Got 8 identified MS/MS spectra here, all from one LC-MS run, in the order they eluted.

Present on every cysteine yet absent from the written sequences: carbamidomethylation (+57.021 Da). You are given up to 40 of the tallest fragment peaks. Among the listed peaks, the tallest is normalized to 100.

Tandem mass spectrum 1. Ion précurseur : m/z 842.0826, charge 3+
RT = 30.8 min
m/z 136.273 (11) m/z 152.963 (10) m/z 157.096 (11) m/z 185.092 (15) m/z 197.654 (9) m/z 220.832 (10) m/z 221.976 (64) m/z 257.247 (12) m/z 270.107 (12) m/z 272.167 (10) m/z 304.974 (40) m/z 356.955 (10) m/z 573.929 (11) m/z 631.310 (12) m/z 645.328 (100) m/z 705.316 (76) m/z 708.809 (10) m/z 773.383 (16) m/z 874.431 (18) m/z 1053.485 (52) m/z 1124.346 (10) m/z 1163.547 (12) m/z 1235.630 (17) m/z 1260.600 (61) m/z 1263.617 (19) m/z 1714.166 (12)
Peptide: ASESSSRPPPGPLPSTTTQPSQASR picked at isotope +1
Confidence: 0.90
Calculated mass: 2522.2361 Da
Protein's organism: Mus musculus
Assignments:
- internal-PS-28, 157.096
- internal-PS, 185.092
- b3-18, 270.107
- y6, 645.328
- b7, 705.316
- y7, 773.383
- y8, 874.431
- b11, 1053.485
- y11, 1163.547
- a13, 1235.630
- y12, 1260.600
- b13, 1263.617

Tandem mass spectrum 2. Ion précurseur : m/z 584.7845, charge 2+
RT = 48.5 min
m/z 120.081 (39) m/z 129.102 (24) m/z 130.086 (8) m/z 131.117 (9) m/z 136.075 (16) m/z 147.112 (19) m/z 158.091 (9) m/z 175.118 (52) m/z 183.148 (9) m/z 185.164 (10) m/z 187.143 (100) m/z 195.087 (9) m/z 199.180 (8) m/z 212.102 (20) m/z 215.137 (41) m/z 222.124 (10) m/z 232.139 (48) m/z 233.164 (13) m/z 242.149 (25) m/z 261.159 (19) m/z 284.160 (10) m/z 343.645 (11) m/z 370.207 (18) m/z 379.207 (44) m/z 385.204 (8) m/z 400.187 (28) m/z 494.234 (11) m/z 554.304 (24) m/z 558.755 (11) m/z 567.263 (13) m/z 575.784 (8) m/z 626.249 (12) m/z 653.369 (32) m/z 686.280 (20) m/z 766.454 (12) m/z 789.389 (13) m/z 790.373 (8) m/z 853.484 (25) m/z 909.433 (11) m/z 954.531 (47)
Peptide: LQQLPADFGR with an aluminium ion in place of three protons (+23.958 Da) (unlocalised)
Confidence: 0.90
Protein's organism: Mus musculus
Assignments:
- imm(F), 120.081
- y1-17, 158.091
- y1, 175.118
- y2, 232.139
- b2, 242.149
- y6^2, 343.645
- b3, 370.207
- y3, 379.207
- y7^2, 400.187
- precursor-18^2, 575.784
- y6, 686.280

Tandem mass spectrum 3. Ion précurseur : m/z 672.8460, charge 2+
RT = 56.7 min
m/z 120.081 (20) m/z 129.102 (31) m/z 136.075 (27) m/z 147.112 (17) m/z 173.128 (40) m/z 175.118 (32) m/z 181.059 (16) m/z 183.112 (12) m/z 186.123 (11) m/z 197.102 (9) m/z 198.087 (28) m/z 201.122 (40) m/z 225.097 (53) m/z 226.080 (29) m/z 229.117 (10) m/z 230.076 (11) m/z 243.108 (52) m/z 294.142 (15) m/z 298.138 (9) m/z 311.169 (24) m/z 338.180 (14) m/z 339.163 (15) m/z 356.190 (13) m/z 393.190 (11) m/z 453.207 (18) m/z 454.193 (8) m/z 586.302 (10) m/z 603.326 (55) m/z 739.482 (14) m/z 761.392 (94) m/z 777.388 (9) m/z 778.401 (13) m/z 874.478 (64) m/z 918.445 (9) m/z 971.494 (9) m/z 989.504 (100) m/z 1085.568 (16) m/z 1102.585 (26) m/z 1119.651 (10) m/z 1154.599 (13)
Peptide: QNIN(deam)LSAPIMSR
Confidence: 0.99
Calculated mass: 1343.6867 Da
Protein's organism: Mus musculus
Assignments:
- internal-LS-28, 173.128
- y1, 175.118
- internal-LS-18, 183.112
- internal-LS, 201.122
- b2-18, 225.097
- b2-17, 226.080
- internal-IN(deam), 229.117
- b2, 243.108
- b3-18, 338.180
- b3-17, 339.163
- b3, 356.190
- y3, 393.190
- b4-18, 453.207
- b4-17, 454.193
- y5-17, 586.302
- y5, 603.326
- y7, 761.392
- y8, 874.478
- y9-18, 971.494
- y9, 989.504
- y10-17, 1085.568
- y10, 1102.585

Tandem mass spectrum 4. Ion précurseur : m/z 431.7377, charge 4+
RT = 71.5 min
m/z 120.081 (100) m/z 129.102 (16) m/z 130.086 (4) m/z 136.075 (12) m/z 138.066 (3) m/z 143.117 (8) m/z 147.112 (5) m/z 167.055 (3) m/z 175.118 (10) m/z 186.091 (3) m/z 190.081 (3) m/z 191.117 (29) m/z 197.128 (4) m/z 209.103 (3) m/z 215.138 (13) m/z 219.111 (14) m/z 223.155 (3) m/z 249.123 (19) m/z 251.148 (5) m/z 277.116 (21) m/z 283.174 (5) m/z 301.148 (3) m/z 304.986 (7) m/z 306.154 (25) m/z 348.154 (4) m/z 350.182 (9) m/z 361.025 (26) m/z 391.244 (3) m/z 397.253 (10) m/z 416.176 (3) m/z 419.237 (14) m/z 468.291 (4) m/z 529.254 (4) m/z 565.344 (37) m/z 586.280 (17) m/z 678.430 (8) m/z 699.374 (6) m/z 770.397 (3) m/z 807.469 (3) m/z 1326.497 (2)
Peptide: N(deam)GKDLGLAFEIPAHIK
Confidence: 0.98
Calculated mass: 1722.9305 Da
Protein's organism: Mus musculus
Assignments:
- imm(F), 120.081
- y1-18, 129.102
- y1-17, 130.086
- y1, 147.112
- internal-AF-28, 191.117
- internal-AH, 209.103
- internal-AF, 219.111
- internal-HI-28, 223.155
- internal-FE-28, 249.123
- internal-HI, 251.148
- internal-FE, 277.116
- y5^2, 283.174
- b3, 301.148
- internal-PAH, 306.154
- internal-AFE, 348.154
- b7^2, 350.182
- y3, 397.253
- b4, 416.176
- internal-IPAH, 419.237
- y4, 468.291
- b5, 529.254
- y5, 565.344
- b6, 586.280
- y6, 678.430
- b7, 699.374
- b8, 770.397
- y7, 807.469

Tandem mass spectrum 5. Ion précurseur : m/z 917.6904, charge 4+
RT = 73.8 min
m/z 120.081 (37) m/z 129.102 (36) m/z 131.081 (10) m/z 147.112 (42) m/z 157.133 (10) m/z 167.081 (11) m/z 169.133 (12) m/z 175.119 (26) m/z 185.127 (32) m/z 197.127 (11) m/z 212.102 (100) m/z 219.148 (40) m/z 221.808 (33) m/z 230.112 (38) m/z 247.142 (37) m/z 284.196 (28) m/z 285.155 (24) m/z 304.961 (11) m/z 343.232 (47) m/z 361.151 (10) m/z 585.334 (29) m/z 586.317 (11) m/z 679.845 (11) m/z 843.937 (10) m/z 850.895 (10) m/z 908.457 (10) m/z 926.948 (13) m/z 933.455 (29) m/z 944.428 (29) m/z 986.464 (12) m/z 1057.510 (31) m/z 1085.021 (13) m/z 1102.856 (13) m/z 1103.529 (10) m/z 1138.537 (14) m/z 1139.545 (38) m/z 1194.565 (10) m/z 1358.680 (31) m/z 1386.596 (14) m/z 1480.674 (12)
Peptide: ASAMSSQLHSLTHFSDISALTGGTAHLDEDQNPVK picked at isotope +2
Confidence: 0.90
Calculated mass: 3664.7428 Da
Protein's organism: Mus musculus
Assignments:
- imm(F), 120.081
- y1-18, 129.102
- a2, 131.081
- y1, 147.112
- internal-AL-28, 157.133
- internal-PV-28, 169.133
- internal-AL, 185.127
- internal-PV, 197.127
- b3-18, 212.102
- b3, 230.112
- y3, 343.232
- b4, 361.151
- y5, 585.334
- b16^2, 850.895
- y18^2, 926.948
- y8, 944.428
- b19^2, 986.464
- y9, 1057.510
- b21-17^2, 1085.021
- y10, 1194.565

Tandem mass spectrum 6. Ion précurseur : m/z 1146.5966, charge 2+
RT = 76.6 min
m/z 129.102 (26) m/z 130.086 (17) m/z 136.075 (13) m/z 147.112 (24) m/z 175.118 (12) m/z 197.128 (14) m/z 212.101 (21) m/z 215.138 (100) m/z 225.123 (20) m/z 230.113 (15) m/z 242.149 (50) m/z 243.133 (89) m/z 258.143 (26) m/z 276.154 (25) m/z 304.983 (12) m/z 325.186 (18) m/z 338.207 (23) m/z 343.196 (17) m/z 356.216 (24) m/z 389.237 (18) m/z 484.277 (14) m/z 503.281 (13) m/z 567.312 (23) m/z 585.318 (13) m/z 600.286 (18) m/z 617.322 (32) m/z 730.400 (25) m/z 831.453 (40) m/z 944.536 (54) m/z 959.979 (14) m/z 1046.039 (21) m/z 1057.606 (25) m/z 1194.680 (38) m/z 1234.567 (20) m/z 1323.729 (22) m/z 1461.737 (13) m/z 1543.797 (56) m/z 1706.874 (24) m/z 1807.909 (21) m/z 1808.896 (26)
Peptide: EILQTYGYEHILTLNNLEK picked at isotope +1
Confidence: 0.99
Calculated mass: 2290.1845 Da
Protein's organism: Mus musculus
Assignments:
- y1-18, 129.102
- y1-17, 130.086
- imm(Y), 136.075
- y1, 147.112
- internal-QT-18, 212.101
- a2, 215.138
- b2-18, 225.123
- internal-QT, 230.113
- internal-LQ, 242.149
- b2, 243.133
- y2-18, 258.143
- y2, 276.154
- internal-LQT-18, 325.186
- b3-18, 338.207
- internal-LQT, 343.196
- b3, 356.216
- y3, 389.237
- b4, 484.277
- y4, 503.281
- b5-18, 567.312
- b5, 585.318
- y5, 617.322
- y6, 730.400
- y7, 831.453
- y8, 944.536
- y16-17^2, 959.979
- y9, 1057.606
- y10, 1194.680
- b10, 1234.567
- y11, 1323.729
- y13, 1543.797
- y14, 1706.874
- y15, 1807.909

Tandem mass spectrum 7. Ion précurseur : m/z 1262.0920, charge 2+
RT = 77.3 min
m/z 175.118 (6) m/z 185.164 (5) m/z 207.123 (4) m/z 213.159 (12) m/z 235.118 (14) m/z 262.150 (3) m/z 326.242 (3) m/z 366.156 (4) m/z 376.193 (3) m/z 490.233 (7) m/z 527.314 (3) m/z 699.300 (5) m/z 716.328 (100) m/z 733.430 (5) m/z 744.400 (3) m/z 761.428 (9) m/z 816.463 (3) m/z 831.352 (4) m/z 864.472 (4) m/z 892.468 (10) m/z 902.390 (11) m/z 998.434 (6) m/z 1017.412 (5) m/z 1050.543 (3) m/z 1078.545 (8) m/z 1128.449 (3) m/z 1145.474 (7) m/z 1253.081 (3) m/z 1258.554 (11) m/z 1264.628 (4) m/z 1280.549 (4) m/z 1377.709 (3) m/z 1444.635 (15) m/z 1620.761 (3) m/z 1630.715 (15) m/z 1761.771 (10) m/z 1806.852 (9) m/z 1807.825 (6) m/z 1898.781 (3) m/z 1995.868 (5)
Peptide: VLLSNPHMWWLQDADPENNSR picked at isotope +1
Confidence: 0.99
Calculated mass: 2521.1808 Da
Protein's organism: Mus musculus
Assignments:
- y1, 175.118
- a2, 185.164
- internal-PH-28, 207.123
- b2, 213.159
- internal-PH, 235.118
- y2, 262.150
- b3, 326.242
- internal-PHM, 366.156
- y3, 376.193
- y4, 490.233
- b5, 527.314
- y6-17, 699.300
- y6, 716.328
- a7, 733.430
- b7-17, 744.400
- b7, 761.428
- y7, 831.352
- a8, 864.472
- b8, 892.468
- y8, 902.390
- y16^2, 998.434
- y9, 1017.412
- a9, 1050.543
- b9, 1078.545
- y10-17, 1128.449
- y10, 1145.474
- precursor-17^2, 1253.081
- y11, 1258.554
- b10, 1264.628
- b11, 1377.709
- y12, 1444.635
- y13, 1630.715
- y14, 1761.771
- b15, 1806.852
- y16, 1995.868

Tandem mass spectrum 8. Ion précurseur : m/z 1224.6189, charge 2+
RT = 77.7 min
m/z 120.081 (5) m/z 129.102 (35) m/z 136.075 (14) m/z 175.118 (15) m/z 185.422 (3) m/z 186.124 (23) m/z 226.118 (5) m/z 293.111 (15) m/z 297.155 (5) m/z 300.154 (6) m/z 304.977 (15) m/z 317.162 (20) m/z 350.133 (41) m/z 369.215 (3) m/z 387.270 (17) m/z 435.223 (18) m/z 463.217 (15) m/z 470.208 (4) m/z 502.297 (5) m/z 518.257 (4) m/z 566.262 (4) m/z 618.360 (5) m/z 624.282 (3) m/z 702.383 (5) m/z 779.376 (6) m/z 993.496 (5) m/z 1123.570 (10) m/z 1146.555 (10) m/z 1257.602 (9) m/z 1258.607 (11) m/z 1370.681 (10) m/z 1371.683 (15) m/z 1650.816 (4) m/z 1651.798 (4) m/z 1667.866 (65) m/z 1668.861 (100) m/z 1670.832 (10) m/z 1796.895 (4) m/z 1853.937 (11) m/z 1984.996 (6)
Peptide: YEGLMGKPSILTYQYAEDVIR picked at isotope +2
Confidence: 0.99
Calculated mass: 2445.2250 Da
Protein's organism: Mus musculus
Assignments:
- imm(Y), 136.075
- y1, 175.118
- internal-GK, 186.124
- b2, 293.111
- internal-EGL, 300.154
- internal-MGK, 317.162
- b3, 350.133
- y3, 387.270
- a4, 435.223
- b4, 463.217
- y4, 502.297
- y6, 702.383
- b7, 779.376
- y8, 993.496
- y10, 1257.602
- y10 M+1, 1258.607
- y11, 1370.681
- y11 M+1, 1371.683
- y14-17, 1650.816
- y14, 1667.866
- y14 M+1, 1668.861

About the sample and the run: Organism of origin: Mus musculus. Sample conditions: material: male germ cells; fraction: fraction 3. Proteins were cut into peptides with trypsin. Setup: Q Exactive HF, HCD.